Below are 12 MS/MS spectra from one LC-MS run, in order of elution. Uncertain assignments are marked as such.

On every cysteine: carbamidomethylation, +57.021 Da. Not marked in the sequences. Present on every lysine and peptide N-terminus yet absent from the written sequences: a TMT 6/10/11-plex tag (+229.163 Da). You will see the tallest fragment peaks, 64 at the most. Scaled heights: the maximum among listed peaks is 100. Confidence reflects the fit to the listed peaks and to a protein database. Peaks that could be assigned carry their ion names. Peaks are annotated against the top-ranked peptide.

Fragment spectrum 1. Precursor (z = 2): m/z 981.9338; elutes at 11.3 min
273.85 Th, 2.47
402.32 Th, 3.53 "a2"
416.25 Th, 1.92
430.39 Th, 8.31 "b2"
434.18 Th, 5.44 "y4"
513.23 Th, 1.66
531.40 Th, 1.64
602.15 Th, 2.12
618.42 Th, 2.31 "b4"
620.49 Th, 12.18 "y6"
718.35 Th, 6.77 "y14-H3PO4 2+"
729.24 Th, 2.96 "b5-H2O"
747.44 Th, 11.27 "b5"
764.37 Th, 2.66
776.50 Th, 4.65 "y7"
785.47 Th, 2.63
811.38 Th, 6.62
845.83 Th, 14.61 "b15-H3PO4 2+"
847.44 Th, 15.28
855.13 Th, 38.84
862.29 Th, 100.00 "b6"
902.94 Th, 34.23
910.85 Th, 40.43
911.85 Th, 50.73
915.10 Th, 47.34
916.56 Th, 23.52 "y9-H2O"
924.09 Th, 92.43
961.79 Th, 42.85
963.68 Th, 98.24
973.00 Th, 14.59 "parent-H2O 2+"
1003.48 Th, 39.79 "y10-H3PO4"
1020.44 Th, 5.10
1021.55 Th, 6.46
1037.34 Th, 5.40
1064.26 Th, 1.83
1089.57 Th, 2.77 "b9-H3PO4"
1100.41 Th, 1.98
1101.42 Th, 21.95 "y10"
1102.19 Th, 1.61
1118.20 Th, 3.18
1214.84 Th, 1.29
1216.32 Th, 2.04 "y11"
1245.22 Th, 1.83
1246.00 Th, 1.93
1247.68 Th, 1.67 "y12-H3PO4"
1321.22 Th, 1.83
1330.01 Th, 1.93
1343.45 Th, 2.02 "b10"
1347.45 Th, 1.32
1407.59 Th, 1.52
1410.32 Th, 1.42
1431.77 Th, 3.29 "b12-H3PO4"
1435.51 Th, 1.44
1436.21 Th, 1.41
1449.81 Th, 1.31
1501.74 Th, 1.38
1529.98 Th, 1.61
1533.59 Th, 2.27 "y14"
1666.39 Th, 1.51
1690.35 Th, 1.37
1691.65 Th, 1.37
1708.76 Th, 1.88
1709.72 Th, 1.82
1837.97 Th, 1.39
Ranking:
- AETSEDS(+79.97)ASRGETTGR | 60%
- AETSEDSAS(+79.97)RGETTGR | 30%

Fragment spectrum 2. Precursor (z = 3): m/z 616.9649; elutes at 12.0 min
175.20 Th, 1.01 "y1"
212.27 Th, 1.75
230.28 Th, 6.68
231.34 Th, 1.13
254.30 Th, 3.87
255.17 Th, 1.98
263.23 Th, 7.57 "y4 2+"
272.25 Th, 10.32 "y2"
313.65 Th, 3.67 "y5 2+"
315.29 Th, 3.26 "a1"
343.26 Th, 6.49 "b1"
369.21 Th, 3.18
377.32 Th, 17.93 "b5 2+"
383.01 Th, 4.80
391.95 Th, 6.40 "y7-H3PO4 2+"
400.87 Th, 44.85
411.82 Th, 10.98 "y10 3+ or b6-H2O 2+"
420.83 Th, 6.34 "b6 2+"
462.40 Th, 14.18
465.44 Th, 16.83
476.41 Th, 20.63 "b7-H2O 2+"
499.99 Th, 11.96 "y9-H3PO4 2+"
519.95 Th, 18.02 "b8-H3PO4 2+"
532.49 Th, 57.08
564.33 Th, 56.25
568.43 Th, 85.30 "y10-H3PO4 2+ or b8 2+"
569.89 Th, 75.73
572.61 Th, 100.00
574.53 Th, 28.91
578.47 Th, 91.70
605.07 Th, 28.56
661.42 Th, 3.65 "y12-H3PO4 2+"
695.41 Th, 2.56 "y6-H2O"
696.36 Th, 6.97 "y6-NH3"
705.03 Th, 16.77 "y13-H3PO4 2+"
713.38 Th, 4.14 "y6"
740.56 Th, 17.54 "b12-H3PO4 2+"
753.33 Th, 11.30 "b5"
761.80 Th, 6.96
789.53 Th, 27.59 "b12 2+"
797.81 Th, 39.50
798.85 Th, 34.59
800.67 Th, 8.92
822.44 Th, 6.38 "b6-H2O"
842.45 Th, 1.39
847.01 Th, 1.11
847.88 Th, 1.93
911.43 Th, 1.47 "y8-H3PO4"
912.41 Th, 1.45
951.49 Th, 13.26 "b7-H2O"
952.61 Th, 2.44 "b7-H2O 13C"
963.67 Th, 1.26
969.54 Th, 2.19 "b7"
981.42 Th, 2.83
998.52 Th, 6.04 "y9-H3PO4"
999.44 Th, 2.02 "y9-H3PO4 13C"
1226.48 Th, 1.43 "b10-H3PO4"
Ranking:
- LSGEHSES(+79.97)STPRPR | 50%
- LSGEHS(+79.97)ESSTPRPR | 40%
- LSGEHSESS(+79.97)TPRPR | 5%

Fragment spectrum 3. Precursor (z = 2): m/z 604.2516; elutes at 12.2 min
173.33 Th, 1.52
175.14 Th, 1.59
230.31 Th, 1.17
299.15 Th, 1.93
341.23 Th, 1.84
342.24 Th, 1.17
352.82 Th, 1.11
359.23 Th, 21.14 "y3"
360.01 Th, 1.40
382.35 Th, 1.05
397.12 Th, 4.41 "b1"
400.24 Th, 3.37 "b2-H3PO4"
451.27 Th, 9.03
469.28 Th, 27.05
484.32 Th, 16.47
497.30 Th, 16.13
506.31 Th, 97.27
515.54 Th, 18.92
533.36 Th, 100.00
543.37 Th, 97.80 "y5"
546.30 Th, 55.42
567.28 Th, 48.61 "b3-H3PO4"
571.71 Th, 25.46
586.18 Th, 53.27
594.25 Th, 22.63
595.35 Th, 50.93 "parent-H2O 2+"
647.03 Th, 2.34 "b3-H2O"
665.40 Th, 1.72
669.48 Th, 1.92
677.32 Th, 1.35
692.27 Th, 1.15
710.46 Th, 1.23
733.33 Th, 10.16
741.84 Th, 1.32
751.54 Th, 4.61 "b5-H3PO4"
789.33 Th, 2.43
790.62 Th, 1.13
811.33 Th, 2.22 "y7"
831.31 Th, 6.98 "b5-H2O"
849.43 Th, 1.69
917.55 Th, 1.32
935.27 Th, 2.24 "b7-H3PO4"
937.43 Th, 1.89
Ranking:
- S(+79.97)TS(+79.97)PSPSR | 98%
Modified residues: phosphorylation on S1 and phosphorylation on S3 | Intensity explained: 34% | Cleavages seen: 3 of 7 | Order not fixed by the main ion series: T2-S3, P4-S5, P6-R8

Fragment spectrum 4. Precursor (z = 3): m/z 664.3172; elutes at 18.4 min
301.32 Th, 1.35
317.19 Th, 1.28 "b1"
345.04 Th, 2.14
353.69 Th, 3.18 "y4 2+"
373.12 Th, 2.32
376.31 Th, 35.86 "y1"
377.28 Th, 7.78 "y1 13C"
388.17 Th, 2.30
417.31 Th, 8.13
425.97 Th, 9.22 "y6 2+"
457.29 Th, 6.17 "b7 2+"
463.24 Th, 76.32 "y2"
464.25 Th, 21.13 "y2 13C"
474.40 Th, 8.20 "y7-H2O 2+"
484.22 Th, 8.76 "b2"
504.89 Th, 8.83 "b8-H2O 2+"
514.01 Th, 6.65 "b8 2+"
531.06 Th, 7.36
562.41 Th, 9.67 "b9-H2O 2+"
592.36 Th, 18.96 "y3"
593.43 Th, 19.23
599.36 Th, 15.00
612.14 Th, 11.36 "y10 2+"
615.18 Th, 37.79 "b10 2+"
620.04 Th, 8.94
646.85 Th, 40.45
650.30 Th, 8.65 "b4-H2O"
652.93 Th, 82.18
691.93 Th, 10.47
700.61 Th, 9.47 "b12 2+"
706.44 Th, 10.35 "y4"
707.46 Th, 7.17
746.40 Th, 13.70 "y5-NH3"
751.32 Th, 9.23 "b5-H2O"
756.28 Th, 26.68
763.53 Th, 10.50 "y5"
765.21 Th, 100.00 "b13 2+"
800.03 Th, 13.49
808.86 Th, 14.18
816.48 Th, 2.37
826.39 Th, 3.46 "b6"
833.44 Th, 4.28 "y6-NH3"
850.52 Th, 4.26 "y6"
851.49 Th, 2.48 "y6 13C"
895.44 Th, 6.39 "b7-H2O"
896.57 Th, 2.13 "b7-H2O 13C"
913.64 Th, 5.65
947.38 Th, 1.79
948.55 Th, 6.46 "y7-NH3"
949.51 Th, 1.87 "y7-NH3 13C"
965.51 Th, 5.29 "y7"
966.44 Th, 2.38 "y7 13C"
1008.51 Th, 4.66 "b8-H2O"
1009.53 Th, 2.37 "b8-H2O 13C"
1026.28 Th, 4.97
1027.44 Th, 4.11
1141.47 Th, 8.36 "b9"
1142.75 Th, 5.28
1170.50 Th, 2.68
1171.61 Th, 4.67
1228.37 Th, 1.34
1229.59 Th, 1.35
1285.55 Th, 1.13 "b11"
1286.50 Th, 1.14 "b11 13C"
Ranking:
- SS(+79.97)PSTGSLDSGNESK | 90%
Modified residues: phosphorylation on S2 | Intensity explained: 62% | Cleavages seen: 12 of 14 | Order not fixed by the main ion series: P3-T5

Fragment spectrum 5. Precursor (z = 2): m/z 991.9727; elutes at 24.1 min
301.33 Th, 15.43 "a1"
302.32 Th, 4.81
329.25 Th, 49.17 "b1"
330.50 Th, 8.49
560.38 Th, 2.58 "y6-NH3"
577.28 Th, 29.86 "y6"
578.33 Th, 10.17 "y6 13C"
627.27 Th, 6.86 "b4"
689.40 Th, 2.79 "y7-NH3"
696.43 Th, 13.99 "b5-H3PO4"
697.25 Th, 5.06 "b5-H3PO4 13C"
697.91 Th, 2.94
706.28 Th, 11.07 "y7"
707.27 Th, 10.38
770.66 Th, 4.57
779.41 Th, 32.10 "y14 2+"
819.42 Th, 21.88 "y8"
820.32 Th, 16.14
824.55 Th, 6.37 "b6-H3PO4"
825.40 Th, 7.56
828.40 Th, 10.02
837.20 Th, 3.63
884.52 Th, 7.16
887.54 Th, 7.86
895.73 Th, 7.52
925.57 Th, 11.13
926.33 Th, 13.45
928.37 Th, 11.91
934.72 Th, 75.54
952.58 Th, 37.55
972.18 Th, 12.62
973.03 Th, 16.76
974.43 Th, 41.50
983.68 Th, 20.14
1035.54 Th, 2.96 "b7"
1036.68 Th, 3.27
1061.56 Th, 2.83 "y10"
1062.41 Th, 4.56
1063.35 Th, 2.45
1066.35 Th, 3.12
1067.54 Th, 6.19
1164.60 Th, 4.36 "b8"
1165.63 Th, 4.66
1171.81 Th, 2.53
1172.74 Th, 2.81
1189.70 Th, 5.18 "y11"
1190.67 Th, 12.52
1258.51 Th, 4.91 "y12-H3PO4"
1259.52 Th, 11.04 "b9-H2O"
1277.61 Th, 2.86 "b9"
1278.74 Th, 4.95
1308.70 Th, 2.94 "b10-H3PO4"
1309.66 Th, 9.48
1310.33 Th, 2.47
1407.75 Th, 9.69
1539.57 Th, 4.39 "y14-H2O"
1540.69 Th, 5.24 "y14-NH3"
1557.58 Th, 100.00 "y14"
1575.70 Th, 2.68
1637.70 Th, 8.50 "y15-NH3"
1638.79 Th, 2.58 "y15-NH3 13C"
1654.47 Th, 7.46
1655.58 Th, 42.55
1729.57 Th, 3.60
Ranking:
- VPSNS(+79.97)QLEIEGNSSGR | 90%
- VPS(+79.97)NSQLEIEGNSSGR | 5%
Modified residues: phosphorylation on S5 | Intensity explained: 44% | Cleavages seen: 9 of 15 | Order not fixed by the main ion series: S3-N4, G11-R16

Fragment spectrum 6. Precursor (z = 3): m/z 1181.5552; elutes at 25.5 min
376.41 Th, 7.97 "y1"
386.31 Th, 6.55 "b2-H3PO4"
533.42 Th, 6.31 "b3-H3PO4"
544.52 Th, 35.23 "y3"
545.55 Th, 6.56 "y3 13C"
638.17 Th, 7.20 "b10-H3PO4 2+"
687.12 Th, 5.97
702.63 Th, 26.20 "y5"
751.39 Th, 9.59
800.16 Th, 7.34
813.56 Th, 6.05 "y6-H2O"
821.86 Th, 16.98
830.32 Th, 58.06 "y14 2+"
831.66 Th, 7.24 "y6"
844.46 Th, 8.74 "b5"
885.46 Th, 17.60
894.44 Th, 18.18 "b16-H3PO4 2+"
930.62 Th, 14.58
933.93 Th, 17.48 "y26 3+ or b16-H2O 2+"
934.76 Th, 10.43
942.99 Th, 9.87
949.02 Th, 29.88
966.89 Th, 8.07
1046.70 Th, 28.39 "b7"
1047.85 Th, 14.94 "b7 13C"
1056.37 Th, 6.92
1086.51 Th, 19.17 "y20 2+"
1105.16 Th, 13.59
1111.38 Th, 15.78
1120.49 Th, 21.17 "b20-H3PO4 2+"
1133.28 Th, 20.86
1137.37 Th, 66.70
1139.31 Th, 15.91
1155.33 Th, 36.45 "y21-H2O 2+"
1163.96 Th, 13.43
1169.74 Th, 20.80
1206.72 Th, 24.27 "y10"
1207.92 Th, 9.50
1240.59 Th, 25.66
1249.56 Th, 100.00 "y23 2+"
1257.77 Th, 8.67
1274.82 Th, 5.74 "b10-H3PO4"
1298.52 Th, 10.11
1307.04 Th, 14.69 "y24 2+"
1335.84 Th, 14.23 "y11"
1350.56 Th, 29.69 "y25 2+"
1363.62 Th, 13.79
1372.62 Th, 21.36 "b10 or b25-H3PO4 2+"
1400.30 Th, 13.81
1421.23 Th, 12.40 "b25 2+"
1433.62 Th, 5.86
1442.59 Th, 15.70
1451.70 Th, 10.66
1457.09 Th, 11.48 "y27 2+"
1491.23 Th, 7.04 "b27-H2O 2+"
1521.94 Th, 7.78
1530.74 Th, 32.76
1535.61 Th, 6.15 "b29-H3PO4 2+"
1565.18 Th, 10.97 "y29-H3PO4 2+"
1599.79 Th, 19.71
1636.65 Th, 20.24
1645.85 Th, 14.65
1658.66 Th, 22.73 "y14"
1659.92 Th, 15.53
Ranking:
- SS(+79.97)FNVSDVARPEAAGSPPEEGGCTEGTPAK | 55%
- S(+79.97)SFNVSDVARPEAAGSPPEEGGCTEGTPAK | 40%
- SSFNVS(+79.97)DVARPEAAGSPPEEGGCTEGTPAK | 5%

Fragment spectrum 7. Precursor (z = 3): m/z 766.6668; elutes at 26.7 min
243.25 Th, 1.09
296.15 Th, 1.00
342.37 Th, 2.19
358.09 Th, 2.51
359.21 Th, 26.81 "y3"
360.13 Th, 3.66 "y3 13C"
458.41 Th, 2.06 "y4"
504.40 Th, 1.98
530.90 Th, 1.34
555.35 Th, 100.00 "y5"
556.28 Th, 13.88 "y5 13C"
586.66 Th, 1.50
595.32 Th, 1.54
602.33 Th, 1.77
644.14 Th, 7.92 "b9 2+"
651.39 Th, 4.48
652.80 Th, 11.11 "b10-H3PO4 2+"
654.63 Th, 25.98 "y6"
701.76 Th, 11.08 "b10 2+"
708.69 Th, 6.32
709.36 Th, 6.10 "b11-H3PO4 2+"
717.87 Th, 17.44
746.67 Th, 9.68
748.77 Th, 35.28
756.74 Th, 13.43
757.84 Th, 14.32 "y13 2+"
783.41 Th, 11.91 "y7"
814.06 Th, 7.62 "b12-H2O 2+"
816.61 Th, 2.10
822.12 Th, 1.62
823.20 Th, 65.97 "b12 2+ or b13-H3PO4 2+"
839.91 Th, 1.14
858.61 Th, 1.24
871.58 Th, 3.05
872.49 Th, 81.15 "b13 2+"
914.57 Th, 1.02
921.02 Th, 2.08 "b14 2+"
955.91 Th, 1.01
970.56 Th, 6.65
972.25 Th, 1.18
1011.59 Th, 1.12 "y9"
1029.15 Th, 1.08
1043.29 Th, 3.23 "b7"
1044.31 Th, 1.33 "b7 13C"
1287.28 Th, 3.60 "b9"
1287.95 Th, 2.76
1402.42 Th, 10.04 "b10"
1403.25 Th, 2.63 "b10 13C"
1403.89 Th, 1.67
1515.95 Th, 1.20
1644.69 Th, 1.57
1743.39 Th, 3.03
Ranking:
- GDS(+79.97)ESEEDEDLEVPVPSR | 50%
- GDSES(+79.97)EEDEDLEVPVPSR | 45%

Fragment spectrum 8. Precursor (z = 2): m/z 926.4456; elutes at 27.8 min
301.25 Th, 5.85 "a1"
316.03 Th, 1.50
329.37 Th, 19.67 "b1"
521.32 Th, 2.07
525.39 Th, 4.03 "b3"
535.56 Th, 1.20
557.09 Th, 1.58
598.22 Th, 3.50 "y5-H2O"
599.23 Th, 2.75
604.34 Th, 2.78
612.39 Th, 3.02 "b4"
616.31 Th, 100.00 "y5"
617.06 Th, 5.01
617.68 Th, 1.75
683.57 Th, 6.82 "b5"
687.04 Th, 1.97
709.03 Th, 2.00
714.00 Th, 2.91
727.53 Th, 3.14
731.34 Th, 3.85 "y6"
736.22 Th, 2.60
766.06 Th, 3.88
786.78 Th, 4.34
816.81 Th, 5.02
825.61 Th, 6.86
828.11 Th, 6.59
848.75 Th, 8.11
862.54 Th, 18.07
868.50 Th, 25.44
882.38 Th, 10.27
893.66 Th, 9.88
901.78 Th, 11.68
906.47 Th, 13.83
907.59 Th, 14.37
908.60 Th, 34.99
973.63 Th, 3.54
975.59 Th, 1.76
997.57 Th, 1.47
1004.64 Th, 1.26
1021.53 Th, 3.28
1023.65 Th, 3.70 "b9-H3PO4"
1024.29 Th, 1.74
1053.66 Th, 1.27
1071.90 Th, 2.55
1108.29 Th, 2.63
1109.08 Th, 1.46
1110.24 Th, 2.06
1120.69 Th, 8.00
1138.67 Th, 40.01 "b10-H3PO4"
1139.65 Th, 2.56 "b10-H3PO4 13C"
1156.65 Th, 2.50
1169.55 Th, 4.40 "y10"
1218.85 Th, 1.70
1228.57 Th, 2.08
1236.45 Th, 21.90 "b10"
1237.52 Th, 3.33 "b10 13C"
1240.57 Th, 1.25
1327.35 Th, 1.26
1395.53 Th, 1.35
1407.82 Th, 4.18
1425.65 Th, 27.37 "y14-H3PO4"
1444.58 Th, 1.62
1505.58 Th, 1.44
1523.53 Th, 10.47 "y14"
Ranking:
- VPVSAPSS(+79.97)SDPWTGR | 40%
- VPVSAPS(+79.97)SSDPWTGR | 30%
- VPVSAPSSS(+79.97)DPWTGR | 25%

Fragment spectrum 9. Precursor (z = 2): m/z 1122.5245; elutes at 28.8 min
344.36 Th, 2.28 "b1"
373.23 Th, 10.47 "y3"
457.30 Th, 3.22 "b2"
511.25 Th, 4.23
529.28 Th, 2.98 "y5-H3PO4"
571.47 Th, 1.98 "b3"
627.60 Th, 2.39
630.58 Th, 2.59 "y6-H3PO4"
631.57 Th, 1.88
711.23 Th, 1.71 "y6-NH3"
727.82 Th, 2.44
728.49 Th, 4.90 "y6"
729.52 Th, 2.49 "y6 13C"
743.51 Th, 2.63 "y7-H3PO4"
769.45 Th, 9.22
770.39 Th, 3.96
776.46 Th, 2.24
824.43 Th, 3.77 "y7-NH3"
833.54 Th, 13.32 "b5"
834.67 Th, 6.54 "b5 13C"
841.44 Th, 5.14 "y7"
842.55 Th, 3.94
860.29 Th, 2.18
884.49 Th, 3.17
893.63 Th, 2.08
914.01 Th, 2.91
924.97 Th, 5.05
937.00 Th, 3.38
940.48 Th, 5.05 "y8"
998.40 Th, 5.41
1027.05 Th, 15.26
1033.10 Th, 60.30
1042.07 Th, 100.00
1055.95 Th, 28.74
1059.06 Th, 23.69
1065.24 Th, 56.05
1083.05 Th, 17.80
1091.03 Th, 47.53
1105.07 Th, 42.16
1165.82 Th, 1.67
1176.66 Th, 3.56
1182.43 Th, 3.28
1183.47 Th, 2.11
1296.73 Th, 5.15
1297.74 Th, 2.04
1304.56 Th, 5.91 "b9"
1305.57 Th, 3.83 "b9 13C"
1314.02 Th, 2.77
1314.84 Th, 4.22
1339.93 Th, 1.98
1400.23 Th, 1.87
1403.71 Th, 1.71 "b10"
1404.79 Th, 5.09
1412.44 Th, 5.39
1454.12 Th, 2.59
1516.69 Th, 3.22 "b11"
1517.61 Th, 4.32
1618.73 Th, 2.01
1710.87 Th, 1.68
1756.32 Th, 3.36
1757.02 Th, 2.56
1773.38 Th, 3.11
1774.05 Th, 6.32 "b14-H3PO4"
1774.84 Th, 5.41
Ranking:
- NINM(+15.99)DNDLEVLTSS(+79.97)PTR | 65%
- NINM(+15.99)DNDLEVLTS(+79.97)SPTR | 20%

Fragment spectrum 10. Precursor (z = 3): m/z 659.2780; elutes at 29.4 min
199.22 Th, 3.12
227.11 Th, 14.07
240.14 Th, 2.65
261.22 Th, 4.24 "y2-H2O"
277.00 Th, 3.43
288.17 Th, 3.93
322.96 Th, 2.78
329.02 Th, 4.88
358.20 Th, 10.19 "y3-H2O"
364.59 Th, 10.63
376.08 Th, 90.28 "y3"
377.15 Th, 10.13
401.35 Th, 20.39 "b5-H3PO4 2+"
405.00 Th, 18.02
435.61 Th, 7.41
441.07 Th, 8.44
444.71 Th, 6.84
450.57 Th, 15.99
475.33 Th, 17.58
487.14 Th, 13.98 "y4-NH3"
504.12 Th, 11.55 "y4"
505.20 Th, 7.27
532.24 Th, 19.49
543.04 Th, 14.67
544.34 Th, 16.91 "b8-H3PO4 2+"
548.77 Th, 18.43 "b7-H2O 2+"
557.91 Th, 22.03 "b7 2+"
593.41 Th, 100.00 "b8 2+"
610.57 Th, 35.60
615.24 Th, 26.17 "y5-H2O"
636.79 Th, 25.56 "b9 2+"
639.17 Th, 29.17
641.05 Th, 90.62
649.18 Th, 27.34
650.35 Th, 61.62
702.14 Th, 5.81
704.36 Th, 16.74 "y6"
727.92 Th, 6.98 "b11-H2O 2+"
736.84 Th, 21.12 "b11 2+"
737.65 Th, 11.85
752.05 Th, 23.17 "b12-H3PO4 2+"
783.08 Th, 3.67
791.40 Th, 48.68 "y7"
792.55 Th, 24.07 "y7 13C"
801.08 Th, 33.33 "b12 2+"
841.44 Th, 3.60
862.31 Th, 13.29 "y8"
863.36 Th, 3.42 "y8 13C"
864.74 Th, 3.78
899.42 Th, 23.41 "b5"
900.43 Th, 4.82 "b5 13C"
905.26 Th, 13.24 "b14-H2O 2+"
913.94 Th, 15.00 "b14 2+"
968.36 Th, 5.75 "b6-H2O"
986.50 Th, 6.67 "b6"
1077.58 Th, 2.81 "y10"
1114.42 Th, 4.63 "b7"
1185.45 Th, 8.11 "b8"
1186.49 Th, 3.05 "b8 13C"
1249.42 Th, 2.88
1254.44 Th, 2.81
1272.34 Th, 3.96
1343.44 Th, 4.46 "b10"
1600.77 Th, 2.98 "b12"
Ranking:
- FES(+79.97)PESQASAEQPEM | 99%
Modified residues: phosphorylation on S3 | Intensity explained: 59% | Cleavages seen: 9 of 14 | Order not fixed by the main ion series: F1-E5, P13-E14

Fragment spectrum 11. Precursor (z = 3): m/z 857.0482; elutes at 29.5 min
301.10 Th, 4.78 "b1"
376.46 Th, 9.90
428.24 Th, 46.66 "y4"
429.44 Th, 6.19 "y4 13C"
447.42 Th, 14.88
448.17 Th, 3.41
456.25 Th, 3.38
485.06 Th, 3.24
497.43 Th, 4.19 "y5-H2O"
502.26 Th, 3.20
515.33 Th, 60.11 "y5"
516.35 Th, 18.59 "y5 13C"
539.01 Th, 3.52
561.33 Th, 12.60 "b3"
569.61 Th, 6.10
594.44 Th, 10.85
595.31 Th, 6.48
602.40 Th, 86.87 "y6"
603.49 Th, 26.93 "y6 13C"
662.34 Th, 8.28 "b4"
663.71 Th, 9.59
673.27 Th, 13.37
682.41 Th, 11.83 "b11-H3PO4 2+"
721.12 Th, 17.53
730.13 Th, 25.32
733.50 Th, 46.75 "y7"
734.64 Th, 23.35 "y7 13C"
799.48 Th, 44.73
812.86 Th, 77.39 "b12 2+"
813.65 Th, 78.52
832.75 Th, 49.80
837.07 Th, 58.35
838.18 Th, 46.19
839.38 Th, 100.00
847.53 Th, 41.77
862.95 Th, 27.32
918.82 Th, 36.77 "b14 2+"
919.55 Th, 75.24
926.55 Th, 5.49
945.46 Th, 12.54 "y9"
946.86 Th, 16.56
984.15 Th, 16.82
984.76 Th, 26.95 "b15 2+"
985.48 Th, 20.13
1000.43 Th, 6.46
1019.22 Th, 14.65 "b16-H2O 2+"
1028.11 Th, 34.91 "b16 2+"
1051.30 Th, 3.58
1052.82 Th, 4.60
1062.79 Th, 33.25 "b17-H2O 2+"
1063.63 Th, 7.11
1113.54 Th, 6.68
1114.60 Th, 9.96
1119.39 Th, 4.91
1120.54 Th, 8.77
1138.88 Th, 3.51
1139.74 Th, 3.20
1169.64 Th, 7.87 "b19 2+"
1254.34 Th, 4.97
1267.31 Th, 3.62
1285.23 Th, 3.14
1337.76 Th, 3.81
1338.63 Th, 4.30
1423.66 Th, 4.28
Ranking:
- APYTCGGDS(+79.97)DQYVLMSSPVGR | 75%
- APYTCGGDSDQY(+79.97)VLMSSPVGR | 20%

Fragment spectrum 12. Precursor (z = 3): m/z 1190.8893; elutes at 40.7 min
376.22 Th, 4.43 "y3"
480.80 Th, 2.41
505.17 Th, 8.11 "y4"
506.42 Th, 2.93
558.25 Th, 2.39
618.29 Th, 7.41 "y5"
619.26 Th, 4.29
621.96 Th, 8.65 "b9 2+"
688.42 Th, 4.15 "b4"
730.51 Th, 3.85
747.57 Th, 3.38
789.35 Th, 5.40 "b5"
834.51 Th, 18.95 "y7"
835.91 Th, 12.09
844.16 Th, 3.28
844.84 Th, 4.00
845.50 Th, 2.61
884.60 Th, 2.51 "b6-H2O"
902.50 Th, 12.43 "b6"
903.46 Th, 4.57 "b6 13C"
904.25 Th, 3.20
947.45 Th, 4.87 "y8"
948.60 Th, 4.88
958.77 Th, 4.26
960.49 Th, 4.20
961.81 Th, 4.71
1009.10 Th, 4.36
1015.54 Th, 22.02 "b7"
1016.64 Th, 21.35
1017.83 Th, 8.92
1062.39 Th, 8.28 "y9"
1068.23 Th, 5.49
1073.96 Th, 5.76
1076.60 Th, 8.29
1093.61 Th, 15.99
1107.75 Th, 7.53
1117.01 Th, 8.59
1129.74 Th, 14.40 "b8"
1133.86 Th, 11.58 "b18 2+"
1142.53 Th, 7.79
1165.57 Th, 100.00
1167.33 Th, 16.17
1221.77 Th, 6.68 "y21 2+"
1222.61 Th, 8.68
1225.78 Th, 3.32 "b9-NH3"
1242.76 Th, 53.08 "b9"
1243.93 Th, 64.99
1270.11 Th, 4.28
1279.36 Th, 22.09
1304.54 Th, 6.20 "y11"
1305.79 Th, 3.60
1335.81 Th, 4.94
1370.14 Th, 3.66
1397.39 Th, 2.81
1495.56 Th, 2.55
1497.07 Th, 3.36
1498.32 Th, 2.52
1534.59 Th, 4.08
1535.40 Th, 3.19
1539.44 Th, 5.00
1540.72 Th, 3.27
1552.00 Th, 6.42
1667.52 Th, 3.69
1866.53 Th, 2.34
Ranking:
- DSQQTLINIPS(+79.97)LNDSDSEIEDISEIESNR | 40%
- DSQQTLINIPSLNDS(+79.97)DSEIEDISEIESNR | 35%
- DSQQTLINIPSLNDSDS(+79.97)EIEDISEIESNR | 25%

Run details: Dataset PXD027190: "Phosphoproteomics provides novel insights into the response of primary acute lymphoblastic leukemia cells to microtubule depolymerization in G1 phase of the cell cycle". The biological material was derived from Homo sapiens. The study asks which protein expression and phosphorylation changes follow microtubule depolymerization by vincristine in G1-phase primary acute lymphoblastic leukemia cells. Elutriated G1 cells were treated with vehicle or vincristine for 12 h, with or without palbociclib pretreatment to block death induction, in biological triplicate and measured by TMT-multiplexed phosphoproteomics and total proteomics. Sample details: strain: ALL-5 primary acute lymphoblastic leukemia cells; material: cells (G1 phase, elutriated); health: acute lymphoblastic leukemia; medium: Iscove's Modified Dulbecco's Medium with supplements; extract: phosphopeptide enriched (TiO2 and Fe-NTA). Proteolysis: trypsin. Note that the instrument was Orbitrap Fusion Lumos. Low-resolution MS/MS; allow 0.5 m/z on fragment masses.